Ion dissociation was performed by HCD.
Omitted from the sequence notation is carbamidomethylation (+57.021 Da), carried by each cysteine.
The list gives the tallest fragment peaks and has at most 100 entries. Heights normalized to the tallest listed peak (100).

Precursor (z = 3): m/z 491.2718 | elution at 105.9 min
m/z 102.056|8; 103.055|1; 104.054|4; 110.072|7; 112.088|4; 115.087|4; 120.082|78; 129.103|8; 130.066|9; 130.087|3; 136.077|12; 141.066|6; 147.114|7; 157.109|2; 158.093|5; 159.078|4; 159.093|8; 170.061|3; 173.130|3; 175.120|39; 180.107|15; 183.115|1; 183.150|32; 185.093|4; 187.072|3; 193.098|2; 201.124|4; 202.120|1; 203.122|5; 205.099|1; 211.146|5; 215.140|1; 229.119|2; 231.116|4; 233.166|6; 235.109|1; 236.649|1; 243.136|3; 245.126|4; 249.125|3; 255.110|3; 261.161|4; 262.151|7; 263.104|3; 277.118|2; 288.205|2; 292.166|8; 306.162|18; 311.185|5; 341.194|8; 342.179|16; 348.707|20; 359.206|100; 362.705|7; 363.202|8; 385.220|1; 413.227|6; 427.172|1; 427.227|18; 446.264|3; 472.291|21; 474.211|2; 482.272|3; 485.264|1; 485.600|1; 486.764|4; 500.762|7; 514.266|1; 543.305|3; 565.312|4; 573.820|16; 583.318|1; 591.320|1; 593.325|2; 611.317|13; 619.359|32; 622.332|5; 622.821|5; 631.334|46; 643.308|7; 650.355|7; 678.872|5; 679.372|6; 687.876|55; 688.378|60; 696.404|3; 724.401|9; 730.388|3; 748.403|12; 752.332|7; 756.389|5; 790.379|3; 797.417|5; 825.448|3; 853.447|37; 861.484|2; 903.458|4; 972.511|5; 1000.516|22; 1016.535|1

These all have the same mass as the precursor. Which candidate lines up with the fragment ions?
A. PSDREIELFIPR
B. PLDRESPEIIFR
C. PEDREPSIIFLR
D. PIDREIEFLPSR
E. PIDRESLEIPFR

(D)

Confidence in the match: 99%
Identified fragments: {"175.120": "y1+ +R", "262.151": "y2+ +S", "359.206": "y3+ +P", "180.107": "y3++", "472.291": "y4+ +L", "236.649": "y4++", "619.359": "y5+ +F", "748.403": "y6+ +E", "861.484": "y7+ +I", "573.820": "y9++ +RE", "631.334": "y10++ +D", "687.876": "y11++ +I", "211.146": "b2+ +PI", "482.272": "b4+ +DR", "611.317": "b5+ +E", "306.162": "b5++", "724.401": "b6+ +I", "362.705": "b6++", "853.447": "b7+ +E", "427.227": "b7++", "1000.516": "b8+ +F", "500.762": "b8++", "157.109": "y1-H2O+", "158.093": "y1-NH3+", "245.126": "y2-NH3+", "341.194": "y3-H2O+", "342.179": "y3-NH3+", "730.388": "y6-H2O+", "972.511": "y8-H2O+", "486.764": "y8-H2O++", "565.312": "y9-NH3++", "622.332": "y10-H2O++", "622.821": "y10-NH3++", "678.872": "y11-H2O++", "183.150": "a2+", "696.404": "a6+", "825.448": "a7+", "485.264": "parent-H2O+++", "485.600": "parent-NH3+++", "185.093": "int PS", "201.124": "int ID-CO", "215.140": "int EI-CO", "229.119": "int ID", "233.166": "int FL-CO", "243.136": "int EI", "249.125": "int EF-CO", "261.161": "int FL", "277.118": "int EF", "385.220": "int IDR", "514.266": "int IDRE", "102.056": "imm(E)", "112.088": "imm(R-NH3)", "120.082": "imm(F)", "679.372": "y11-H2O++ isotope", "688.378": "y11++ isotope"}